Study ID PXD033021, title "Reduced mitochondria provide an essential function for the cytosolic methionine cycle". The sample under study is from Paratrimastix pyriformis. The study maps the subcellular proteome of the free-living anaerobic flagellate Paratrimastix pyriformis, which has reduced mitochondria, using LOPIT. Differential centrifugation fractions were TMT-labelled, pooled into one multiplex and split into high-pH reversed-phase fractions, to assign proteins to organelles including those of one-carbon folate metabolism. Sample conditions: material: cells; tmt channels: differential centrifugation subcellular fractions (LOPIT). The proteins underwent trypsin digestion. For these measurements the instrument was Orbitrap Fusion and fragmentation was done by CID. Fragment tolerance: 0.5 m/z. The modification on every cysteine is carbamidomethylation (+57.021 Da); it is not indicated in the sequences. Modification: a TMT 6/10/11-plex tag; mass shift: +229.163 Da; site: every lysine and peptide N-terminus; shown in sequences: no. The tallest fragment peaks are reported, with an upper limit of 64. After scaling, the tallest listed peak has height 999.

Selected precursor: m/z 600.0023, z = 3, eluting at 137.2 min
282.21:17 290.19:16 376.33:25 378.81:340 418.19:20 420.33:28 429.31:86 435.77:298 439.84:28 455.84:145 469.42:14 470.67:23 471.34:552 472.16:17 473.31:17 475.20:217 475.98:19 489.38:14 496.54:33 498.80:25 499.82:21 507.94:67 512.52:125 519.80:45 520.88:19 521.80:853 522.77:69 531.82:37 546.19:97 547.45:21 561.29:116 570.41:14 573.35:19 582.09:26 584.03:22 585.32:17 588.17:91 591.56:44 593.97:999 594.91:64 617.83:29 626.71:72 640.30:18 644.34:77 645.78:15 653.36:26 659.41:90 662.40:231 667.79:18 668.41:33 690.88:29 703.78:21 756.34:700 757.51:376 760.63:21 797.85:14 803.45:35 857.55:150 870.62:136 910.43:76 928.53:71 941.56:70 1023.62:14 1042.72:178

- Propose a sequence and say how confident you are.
  #1 DLDALLATPLAGQDR 0.99

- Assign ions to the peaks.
  378.81 -> y7 2+, 429.31 -> y8 2+, 435.77 -> b6 2+, 455.84 -> y9-H2O 2+, 471.34 -> b7 2+, 475.20 -> y4, 512.52 -> y10-H2O 2+, 546.19 -> y5, 561.29 -> b9-H2O 2+, 593.97 -> p-H2O 3+, 644.34 -> b4, 659.41 -> y6, 756.34 -> y7, 857.55 -> y8, 870.62 -> b6, 928.53 -> y9, 941.56 -> b7, 1042.72 -> b8